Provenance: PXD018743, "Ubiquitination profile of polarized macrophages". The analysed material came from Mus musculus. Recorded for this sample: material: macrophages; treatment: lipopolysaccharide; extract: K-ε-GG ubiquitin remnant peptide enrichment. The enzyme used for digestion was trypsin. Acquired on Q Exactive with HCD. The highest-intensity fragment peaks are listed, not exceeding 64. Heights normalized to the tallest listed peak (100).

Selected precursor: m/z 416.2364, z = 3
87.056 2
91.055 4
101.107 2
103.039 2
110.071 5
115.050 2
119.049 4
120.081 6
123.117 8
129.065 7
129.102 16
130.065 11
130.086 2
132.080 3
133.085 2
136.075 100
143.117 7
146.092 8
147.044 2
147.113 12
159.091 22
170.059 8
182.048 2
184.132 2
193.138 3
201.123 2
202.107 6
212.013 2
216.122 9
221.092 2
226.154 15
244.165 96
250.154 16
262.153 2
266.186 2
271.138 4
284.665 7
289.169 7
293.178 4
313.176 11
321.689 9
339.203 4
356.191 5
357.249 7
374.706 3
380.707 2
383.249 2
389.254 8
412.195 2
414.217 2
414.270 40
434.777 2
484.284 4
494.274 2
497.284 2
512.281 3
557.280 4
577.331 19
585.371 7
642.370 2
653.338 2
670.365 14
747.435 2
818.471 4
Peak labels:
mz,ion
147.113,y(1)+ +K
244.165,y(2)+ +P
357.249,y(3)+ +L
414.270,y(4)+ +G
577.331,y(5)+ +Y
289.169,y(5)++
747.435,y(7)+ +GL
818.471,y(8)+ +A
557.280,b(4)+
670.365,b(5)+ +L
129.102,y(1)-H2O+
130.086,y(1)-NH3+
226.154,y(2)-H2O+
412.195,b(2)-NH3+
653.338,b(5)-NH3+
642.370,a(5)+
129.065,int. AG
221.092,int. YG
484.284,int. K(gg)AGL
101.107,Imm-K
136.075,Imm-Y
159.091,Imm-W
Possible sequences:
  WK(gg)AGLYGLPK, 0.99
Monoisotopic mass: 1245.6870 Da; Error: +0.3 ppm; Intensity explained: 66%; Measured neutral mass: 1245.687 Da